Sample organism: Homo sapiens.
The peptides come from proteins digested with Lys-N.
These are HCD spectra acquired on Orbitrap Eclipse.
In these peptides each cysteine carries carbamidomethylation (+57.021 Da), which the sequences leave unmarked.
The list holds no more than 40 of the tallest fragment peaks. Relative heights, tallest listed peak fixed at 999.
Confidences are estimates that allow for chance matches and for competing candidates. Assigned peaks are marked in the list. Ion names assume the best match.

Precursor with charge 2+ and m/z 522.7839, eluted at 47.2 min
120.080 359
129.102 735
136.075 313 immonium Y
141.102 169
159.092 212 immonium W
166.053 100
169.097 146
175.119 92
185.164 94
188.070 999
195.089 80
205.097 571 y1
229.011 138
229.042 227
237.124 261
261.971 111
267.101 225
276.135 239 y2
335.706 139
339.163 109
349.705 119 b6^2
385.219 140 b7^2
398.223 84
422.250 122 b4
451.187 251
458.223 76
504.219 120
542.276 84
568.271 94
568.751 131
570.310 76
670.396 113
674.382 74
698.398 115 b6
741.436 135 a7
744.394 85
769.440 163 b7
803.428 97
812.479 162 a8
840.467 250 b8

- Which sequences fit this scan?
  KVGHLYAAW
How sure: almost certain, 99%
Alternative assignments: none found